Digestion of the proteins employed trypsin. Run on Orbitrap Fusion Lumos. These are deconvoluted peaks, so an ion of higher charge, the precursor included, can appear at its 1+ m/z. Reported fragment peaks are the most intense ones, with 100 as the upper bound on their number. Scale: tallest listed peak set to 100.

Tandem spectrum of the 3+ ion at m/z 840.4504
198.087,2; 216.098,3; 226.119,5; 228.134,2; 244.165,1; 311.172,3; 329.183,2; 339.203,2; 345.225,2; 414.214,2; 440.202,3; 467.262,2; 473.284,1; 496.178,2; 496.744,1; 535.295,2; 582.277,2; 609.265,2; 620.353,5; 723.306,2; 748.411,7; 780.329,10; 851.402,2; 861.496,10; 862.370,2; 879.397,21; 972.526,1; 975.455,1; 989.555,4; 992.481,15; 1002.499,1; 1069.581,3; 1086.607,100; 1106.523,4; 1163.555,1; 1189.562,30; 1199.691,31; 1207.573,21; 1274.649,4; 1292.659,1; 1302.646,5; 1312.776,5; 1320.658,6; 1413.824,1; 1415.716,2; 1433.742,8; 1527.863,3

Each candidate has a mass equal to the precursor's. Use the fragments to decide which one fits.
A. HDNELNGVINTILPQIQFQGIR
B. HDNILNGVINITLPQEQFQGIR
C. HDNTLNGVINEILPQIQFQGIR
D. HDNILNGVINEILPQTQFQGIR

The answer is A.

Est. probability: 99%
Peak identities: 345.225 is y3 +GIR, 473.284 is y4 +Q, 620.353 is y5 +F, 748.411 is y6 +Q, 861.496 is y7 +I, 989.555 is y8 +Q, 1086.607 is y9 +P, 1199.691 is y10 +L, 1312.776 is y11 +I, 1413.824 is y12 +T, 1527.863 is y13 +N, 496.178 is b4, 609.265 is b5 +L, 723.306 is b6 +N, 780.329 is b7 +G, 879.397 is b8 +V, 440.202 is b8++, 992.481 is b9 +I, 496.744 is b9++, 1106.523 is b10 +N, 1207.573 is b11 +T, 1320.658 is b12 +I, 1433.742 is b13 +L, 972.526 is y8-NH3, 1069.581 is y9-NH3, 535.295 is y9-NH3++, 862.370 is b8-NH3, 975.455 is b9-NH3, 1189.562 is b11-H2O, 1302.646 is b12-H2O, 851.402 is a8, 1292.659 is a12, 198.087 is internal-NT-H2O, 216.098 is internal-NT, 226.119 is internal-PQ, 228.134 is internal-LN, 311.172 is internal-INT-H2O, 329.183 is internal-INT, 339.203 is internal-LPQ, 467.262 is internal-PQIQ